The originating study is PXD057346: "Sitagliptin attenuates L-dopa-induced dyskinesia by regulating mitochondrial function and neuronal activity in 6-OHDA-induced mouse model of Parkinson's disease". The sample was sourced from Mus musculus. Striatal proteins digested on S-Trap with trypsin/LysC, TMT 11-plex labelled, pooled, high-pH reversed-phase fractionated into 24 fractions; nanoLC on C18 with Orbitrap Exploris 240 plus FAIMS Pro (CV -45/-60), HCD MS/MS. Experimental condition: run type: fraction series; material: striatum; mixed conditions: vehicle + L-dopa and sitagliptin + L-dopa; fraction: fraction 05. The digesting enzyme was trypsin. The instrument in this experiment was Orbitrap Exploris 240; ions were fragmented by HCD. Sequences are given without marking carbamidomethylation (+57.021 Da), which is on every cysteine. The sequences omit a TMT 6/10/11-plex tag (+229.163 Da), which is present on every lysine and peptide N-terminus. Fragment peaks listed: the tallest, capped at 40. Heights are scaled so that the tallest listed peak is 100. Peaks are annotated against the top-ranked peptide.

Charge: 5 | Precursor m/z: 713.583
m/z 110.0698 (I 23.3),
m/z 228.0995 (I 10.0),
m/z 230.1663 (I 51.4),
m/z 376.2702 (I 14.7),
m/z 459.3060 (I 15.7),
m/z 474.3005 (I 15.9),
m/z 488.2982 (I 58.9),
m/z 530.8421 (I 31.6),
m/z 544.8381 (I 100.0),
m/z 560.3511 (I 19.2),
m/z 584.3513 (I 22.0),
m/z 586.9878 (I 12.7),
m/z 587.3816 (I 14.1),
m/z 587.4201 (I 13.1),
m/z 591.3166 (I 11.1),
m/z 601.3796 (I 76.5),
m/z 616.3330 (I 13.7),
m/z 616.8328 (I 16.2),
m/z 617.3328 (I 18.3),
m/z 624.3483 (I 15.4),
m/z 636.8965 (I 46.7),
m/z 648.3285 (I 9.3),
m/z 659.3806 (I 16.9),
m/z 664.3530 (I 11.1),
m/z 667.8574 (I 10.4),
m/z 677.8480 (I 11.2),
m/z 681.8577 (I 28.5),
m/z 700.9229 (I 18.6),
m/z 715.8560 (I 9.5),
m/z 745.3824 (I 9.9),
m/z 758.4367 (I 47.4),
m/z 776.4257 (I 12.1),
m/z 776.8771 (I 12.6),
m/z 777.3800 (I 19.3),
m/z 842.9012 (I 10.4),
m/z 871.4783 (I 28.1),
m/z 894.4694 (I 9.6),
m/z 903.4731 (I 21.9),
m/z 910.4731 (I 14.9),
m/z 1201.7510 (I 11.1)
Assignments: {"624.3483": "y3 +TKM(ox)", "903.4731": "y12^2", "587.4201": "b1 +K", "488.2982": "b4^2 +PYQ", "544.8381": "b5^2 +L", "1201.7510": "b6 +I", "601.3796": "b6^2", "636.8965": "b7^2 +A", "700.9229": "b8^2 +Q", "758.4367": "b9^2 +D", "459.3060": "y2-CH4SO", "560.3511": "y3-CH4SO", "776.4257": "y5-CH4SO", "871.4783": "y12-CH4SO^2", "894.4694": "y12-H2O^2", "584.3513": "int PEK", "230.1663": "whole tag"}
Possible peptides:
* KPYQLIAQDNEPEKPVADSETKM(ox) | 90%
Mods: oxidation on M23 | Elemental formula: C146[13C]16H263N33[15N]4O49S | Explained intensity: 62% | Protein: Excitatory amino acid transporter 1 (Slc1a3, P56564) | Measured neutral mass: 3562.879 Da | Order not shown by the fragments: P2-Q4, N10-E11, P12-E20, T21-M23